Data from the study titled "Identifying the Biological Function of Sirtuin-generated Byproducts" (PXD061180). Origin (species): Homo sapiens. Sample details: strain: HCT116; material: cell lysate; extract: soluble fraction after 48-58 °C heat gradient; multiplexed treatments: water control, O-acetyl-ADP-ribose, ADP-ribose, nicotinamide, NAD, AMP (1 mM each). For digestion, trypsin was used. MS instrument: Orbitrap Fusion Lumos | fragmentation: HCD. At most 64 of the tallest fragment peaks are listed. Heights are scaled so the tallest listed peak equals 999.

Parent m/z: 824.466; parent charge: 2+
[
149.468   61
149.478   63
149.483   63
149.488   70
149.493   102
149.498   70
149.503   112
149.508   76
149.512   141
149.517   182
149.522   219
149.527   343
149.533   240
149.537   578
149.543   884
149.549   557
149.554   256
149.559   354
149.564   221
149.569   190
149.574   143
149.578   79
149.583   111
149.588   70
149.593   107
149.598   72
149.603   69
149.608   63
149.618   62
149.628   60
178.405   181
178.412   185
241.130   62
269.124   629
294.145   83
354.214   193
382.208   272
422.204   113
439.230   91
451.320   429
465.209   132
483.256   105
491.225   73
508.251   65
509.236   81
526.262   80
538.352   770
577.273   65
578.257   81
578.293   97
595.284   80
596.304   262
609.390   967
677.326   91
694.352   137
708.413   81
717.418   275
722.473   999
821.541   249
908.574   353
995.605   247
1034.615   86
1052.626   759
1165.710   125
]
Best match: [Acetyl]-ATPGNLGSSVLASK[TMTpro]
Match confidence: 99%
Close rivals: none close
Modified residues: acetylation on the N-terminus and a TMTpro tag on K14
Intensity explained: 49%
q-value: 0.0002
Measured neutral mass: 1646.917 Da
Order not fixed by the main ion series: A1-T2, P3-N5
Interpreted peaks: int PGN (269.124), b3-18 (294.145), int PGNL (382.208), int PGNLG (439.230), y1 (451.320), b5-18 (465.209), int PGNLGS (526.262), y2 (538.352), b6-18 (578.293), b6 (596.304), y3 (609.390), y12-18^2 (708.413), y12^2 (717.418), y4 (722.473), y5 (821.541), y6 (908.574), y7 (995.605), y8-18 (1034.615), y8 (1052.626), y9 (1165.710)